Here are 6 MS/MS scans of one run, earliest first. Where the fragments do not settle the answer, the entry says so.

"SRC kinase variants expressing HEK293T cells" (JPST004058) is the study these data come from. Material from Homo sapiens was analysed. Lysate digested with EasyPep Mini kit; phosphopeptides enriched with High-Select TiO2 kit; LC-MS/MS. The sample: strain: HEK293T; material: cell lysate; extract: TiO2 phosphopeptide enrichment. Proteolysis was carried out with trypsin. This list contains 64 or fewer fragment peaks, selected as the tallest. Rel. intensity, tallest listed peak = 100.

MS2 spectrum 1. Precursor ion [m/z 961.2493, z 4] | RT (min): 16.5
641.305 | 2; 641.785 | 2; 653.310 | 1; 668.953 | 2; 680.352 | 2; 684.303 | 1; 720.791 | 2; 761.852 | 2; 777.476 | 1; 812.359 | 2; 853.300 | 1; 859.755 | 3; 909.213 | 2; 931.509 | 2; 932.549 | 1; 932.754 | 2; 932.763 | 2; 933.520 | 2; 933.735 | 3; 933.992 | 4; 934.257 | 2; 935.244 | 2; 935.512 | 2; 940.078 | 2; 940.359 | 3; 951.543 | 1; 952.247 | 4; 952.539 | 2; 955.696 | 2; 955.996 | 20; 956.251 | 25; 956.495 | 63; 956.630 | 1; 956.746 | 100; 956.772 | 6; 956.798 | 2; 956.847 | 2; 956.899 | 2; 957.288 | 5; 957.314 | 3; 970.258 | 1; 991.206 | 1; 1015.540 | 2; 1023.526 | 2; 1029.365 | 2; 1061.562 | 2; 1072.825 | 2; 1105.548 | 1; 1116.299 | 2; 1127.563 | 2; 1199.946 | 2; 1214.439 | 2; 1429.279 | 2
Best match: none found
Neutral mass: 3840.968 Da

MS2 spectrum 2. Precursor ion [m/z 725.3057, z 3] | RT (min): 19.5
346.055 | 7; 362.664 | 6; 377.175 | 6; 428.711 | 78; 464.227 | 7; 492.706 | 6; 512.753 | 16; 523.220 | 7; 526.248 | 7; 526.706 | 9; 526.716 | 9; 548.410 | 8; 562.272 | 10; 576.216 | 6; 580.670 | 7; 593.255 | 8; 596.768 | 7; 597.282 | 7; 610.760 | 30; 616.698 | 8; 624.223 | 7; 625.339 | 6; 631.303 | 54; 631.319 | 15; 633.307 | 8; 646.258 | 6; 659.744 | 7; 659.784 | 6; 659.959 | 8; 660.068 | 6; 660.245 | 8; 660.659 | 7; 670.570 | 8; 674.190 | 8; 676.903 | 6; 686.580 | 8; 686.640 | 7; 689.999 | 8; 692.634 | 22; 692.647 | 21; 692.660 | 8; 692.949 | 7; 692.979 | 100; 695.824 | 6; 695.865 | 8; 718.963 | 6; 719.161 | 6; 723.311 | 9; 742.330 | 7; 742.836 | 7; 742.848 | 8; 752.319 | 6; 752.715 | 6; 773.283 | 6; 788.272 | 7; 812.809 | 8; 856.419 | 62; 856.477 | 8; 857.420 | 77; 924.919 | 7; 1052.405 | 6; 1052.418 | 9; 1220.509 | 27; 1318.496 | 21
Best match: none found
Neutral mass: 2172.895 Da

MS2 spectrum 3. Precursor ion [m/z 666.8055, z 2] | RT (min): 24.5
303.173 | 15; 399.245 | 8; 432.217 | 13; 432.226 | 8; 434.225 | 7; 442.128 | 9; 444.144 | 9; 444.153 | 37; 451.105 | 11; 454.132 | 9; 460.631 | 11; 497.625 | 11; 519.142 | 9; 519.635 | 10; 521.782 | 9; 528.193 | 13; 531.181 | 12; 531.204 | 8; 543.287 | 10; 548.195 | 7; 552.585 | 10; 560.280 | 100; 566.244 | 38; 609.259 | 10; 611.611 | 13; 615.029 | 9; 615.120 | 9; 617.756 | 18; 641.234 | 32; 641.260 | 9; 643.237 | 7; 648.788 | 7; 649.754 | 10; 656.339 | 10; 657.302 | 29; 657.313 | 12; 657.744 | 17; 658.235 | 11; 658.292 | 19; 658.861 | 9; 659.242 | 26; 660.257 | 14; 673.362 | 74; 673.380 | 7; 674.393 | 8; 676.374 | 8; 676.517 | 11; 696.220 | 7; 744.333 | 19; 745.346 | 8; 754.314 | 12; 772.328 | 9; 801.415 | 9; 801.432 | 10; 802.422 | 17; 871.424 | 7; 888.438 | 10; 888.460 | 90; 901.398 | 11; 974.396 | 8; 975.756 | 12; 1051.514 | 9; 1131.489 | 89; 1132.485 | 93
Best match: no confident match
Neutral mass: 1331.596 Da

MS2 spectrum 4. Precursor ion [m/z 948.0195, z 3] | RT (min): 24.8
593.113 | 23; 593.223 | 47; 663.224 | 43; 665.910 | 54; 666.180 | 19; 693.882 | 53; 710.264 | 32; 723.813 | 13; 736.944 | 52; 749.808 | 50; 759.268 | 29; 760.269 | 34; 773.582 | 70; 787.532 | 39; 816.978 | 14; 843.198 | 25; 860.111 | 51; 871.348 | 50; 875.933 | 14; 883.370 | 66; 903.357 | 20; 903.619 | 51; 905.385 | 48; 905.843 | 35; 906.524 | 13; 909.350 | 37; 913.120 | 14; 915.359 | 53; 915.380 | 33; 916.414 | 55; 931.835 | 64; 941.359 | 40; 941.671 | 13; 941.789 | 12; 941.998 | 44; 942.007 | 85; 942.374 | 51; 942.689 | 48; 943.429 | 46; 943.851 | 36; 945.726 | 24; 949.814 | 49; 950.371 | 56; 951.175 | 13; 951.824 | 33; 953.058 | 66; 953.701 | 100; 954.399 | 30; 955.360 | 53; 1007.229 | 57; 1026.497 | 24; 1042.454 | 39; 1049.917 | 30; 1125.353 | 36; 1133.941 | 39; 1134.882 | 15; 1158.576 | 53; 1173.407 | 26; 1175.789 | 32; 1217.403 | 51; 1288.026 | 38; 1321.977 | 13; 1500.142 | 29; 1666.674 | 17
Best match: unassigned
Neutral mass: 2841.037 Da

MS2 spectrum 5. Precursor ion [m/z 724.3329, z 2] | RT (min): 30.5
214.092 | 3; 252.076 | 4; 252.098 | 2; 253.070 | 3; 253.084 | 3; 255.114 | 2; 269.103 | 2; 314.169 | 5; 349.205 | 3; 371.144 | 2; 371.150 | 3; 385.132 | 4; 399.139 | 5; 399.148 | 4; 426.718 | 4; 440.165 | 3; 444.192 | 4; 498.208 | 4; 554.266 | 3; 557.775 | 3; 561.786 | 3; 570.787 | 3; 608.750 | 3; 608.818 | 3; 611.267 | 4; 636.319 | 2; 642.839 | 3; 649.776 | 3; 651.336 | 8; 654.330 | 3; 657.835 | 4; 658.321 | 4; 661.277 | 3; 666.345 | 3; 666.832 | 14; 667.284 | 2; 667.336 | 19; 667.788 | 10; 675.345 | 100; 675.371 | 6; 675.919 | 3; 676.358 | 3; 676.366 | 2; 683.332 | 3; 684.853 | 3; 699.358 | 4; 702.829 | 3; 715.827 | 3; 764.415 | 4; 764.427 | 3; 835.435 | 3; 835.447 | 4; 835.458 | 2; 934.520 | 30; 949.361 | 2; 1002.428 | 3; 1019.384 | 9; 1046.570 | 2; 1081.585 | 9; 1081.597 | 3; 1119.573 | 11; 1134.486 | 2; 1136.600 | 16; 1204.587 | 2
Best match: unidentified
Neutral mass: 1446.651 Da

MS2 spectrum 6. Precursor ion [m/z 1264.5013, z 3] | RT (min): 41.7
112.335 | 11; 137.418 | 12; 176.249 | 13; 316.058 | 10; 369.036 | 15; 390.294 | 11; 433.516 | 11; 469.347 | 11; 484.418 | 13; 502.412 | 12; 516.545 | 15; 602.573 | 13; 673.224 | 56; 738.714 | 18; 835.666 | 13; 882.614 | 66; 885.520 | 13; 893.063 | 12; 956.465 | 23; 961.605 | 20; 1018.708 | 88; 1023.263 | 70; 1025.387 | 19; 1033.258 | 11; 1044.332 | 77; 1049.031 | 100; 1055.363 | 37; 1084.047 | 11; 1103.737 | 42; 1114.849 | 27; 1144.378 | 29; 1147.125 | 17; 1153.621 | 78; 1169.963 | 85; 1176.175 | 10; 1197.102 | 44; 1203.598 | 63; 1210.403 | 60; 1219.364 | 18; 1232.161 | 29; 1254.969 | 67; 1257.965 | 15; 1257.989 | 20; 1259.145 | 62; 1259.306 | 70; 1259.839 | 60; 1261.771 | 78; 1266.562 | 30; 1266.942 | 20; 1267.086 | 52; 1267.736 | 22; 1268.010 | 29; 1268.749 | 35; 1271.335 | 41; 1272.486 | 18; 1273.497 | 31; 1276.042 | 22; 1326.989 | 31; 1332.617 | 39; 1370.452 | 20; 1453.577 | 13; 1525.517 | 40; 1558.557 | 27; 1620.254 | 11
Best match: no peptide assigned
Neutral mass: 3790.482 Da